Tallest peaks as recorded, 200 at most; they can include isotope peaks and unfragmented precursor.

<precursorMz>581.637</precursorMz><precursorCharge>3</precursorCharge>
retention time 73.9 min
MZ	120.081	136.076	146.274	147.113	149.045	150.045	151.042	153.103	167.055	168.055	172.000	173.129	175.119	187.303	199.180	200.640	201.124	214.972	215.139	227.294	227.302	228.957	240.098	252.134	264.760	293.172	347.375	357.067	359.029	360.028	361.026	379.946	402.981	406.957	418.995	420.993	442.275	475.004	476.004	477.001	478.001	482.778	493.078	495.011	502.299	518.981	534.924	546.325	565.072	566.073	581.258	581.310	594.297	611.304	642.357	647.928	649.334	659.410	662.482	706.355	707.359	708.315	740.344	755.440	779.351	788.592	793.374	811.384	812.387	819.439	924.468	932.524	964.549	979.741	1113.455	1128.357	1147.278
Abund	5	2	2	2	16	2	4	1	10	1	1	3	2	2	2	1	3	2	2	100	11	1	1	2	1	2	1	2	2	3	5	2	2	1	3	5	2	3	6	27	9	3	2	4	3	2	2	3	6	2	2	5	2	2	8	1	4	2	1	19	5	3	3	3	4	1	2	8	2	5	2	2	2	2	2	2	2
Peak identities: 175.119 is y1 | 502.299 is y4 | 649.334 is y5 | 706.355 is y6 | 819.439 is y7 | 932.524 is y8 | 611.304 is b6 | 740.344 is b7 | 811.384 is b8 | 924.468 is b9 | 642.357 is y6-CH4SO | 755.440 is y7-CH4SO | 793.374 is b8-H2O | 707.359 is y6 isotope | 812.387 is b8 isotope
Proposed sequence: EPAAEIEALLGM[+15.9949]DLVR 0.99
Elemental formula: C75H127N19O26S; Calculated mass: 1741.8920 Da; Bonds covered: 8 of 15; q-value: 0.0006; Protein: Secernin-1 (SCRN1, Q12765); Position in protein: 99-114

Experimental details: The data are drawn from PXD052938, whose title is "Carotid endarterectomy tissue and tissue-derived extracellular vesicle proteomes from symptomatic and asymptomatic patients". Derived from Homo sapiens. The peptides come from proteins digested with trypsin. Precursors were fragmented using HCD; instrument: Orbitrap Exploris 480.